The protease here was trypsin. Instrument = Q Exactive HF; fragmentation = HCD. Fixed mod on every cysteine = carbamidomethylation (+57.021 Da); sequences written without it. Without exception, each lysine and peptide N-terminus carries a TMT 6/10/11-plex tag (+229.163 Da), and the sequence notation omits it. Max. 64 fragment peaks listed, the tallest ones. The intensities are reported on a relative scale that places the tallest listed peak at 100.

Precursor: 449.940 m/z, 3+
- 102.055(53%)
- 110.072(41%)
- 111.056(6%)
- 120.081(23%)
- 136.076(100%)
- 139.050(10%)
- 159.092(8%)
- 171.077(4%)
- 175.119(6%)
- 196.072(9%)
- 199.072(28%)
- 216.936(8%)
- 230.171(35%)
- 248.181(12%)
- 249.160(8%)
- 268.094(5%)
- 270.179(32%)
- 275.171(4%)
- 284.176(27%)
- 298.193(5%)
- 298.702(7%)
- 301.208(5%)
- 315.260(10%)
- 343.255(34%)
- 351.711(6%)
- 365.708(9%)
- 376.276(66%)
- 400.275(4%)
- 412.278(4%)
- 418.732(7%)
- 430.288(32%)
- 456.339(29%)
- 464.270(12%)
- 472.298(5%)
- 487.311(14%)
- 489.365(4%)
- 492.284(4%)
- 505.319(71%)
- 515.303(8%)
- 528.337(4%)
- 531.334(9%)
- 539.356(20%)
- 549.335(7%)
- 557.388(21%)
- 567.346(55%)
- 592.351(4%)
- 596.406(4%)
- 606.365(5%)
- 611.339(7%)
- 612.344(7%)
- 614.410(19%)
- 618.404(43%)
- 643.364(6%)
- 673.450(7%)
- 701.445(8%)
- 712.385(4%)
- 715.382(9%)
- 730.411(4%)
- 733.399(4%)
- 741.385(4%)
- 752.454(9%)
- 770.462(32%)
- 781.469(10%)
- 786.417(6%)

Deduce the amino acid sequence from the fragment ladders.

Neutral mass 1346.798 Da (precursor m/z 449.940, 3+).

y ladder, starting at 19.018 for water plus a proton, read from the C-terminus:
y1 376.276: +357.258 = K(+229.16)
y2 505.319: +129.043 = E
y3 618.404: +113.085 = L/I
y4 781.469: +163.065 = Y
From the last y ion to the whole peptide (MH+): 566.34 = unidentified residues

Reading from the N-terminal end, the b series starts at a proton (1.007):
b1 343.255: +342.248 = L/I with the terminal +229.16
b2 430.288: +87.033 = S
b3 567.346: +137.058 = H
b4 730.411: +163.065 = Y
Taking water and the last b ion from MH+ leaves 599.38 = unidentified residues

With a calculated mass of 1346.796 Da, LSHYLEK is the matched peptide. The masses do not tell L from I, so that choice is not read from the ladders.

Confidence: 99%
Fragment ions: 376.276: y1, 505.319: y2, 618.404: y3, 781.469: y4, 343.255: b1, 430.288: b2, 567.346: b3, 284.176: b3^2+, 730.411: b4, 365.708: b4^2+, 487.311: y2-H2O, 412.278: b2-H2O, 549.335: b3-H2O, 275.171: b3-H2O^2+, 315.260: a1, 539.356: a3, 102.055: immonium E, 110.072: immonium H, 136.076: immonium Y, 230.171: tag ion